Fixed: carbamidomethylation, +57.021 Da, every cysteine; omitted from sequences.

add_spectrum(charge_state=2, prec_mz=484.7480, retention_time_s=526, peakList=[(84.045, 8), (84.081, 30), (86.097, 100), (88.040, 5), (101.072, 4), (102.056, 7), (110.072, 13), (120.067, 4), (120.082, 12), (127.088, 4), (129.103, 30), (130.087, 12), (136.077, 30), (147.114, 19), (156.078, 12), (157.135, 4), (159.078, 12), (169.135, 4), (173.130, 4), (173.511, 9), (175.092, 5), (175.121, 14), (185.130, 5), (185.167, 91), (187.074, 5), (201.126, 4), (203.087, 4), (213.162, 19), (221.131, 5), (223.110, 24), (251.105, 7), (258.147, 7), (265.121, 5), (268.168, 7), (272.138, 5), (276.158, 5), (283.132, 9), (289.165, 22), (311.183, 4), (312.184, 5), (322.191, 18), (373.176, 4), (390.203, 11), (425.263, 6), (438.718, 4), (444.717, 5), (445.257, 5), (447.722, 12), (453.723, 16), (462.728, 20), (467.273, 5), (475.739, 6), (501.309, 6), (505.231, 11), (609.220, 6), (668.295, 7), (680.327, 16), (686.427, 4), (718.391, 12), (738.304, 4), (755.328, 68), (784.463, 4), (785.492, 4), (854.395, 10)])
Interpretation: LVSYDNEK as its M+1 isotope - 0.90 / SYSSVGVNR - 0.05
Formula: C42H66N10O16
Monoisotopic mass: 966.4658 Da
Explained intensity: 60%
Precursor neutral mass: 967.481 Da (M+1 peak)
Stretches of unproven order: none
Fragment annotation for the first candidate:
imm E-H2O 84.045
imm K-NH3 84.081
imm L/I 86.097
imm D 88.040
imm E 102.056
y_1-H2O 129.103
y_1-NH3 130.087
imm Y 136.077
y_1 147.114
a_2 185.167
b_2 213.162
internal-SY-CO 223.110
internal-SY 251.105
y_2-H2O 258.147
y_2 276.158
y_3-NH3 373.176
y_3 390.203
y_4 505.231
y_5 668.295
y_6-NH3 738.304
y_6 755.328
y_7 854.395

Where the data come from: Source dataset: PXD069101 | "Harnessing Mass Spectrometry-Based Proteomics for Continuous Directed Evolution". The analysed material came from Saccharomyces cerevisiae. Sample conditions: method: nano C18 LC, Orbitrap Fusion DDA, label-free. Digested with trypsin. Method used for fragmentation: HCD.